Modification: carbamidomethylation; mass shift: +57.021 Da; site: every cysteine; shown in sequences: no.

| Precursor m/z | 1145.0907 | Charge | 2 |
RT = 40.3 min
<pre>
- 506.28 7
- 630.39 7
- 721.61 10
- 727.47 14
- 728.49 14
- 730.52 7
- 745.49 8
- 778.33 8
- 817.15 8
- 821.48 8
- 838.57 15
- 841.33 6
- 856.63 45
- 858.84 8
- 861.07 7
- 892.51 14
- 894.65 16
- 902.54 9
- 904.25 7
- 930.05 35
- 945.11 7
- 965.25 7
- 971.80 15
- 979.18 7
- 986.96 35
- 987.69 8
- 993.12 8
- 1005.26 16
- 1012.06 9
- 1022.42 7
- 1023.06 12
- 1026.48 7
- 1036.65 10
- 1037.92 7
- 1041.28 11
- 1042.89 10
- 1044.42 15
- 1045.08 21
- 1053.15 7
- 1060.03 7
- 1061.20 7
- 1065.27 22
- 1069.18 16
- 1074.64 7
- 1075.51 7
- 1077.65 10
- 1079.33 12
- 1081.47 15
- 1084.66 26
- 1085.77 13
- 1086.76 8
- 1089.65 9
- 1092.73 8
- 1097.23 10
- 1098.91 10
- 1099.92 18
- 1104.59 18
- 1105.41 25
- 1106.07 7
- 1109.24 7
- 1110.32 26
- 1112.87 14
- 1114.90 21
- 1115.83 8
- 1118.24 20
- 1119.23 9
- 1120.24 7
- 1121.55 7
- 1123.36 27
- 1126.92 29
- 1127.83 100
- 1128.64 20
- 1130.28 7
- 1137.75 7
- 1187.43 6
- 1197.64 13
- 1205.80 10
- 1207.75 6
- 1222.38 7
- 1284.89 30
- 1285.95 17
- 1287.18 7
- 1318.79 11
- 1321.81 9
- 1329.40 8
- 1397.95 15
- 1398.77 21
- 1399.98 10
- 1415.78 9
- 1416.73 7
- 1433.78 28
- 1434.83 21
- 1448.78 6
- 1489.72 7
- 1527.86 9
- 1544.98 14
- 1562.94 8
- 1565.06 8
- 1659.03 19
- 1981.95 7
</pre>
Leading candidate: SDDNAKNFISLLDEPNVAAKK, probability 0.99
Modifications: none; Formula: C99H161N27O35; Calculated mass: 2288.1648 Da; Precursor error: +0.9 ppm; Intensity explained: 29%; Bond coverage: 12 of 20; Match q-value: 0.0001; Protein match: Tryptophan--tRNA ligase (trpS, P67592); Precursor neutral mass: 2288.167 Da; Order not shown by the fragments: S1-D2, N4-K6, N16-K21
Fragment ions:
  856.63 y8
  986.96 y18(2+)
  1284.89 y12
  1433.78 b13
  1084.66 y10
  1434.83 b13 M+1
  1659.03 y15
  1285.95 y12 M+1
  1397.95 y13
  838.57 y8-18
  1044.42 y19(2+)
  892.51 b8
  727.47 y7 or b7-18
  1544.98 y14
  1085.77 y10 M+1
  1197.64 y11
  1318.79 b12
  1205.80 b11
  1415.78 b13-18
  1562.94 b14
  745.49 b7
  1074.64 b10-18
  630.39 y6

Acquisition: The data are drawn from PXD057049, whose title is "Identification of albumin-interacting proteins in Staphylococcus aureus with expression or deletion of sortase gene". The sample is from Staphylococcus aureus. Experimental condition: genotype: srtA deletion; treatment: albumin bait; extract: albumin pull-down. The digesting enzyme was trypsin. Instrument: LTQ Orbitrap Elite (fragmentation by CID). Fragments were measured at unit resolution, so match them within 0.5 m/z.